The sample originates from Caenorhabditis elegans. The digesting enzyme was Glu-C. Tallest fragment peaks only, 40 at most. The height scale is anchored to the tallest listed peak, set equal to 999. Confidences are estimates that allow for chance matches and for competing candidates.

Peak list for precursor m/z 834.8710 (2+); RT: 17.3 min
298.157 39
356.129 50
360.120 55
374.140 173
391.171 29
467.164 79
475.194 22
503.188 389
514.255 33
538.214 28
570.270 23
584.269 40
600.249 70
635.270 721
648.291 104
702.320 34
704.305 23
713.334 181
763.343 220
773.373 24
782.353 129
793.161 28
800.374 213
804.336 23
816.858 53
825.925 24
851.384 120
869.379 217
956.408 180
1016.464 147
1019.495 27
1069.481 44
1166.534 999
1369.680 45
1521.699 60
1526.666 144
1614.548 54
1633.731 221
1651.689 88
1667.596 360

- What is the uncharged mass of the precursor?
  Neutral mass: 1667.727 Da; formula: (m/z − 1.00728) × 2.

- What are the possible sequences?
  [Acetyl]-TTEEPISSFPM[Oxidation]DKE
Probability: 0.99

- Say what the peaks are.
  * 360.120 = internal PM[Oxidation]D
* 538.214 = y4
* 600.249 = b5
* 635.270 = y5
* 648.291 = y11²⁺
* 704.305 = y12-NH3²⁺
* 713.334 = b6
* 763.343 = y13²⁺
* 782.353 = y6
* 800.374 = b7
* 869.379 = y7
* 956.408 = y8
* 1016.464 = b9-H2O
* 1069.481 = y9
* 1166.534 = y10
* 1521.699 = b13

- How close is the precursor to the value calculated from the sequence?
  The calculated value is m/z 834.8691, and the resulting error is +2.3 ppm.

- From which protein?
  DM2 domain-containing protein (CELE_T24G10.2, Q22749), residues 2 to 15.

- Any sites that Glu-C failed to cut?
  No cut occurred after E3, so the count is 1.

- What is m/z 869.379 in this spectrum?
  m/z 869.379, ion y7, the last 7 residues (SFPMDKE), charge 1+.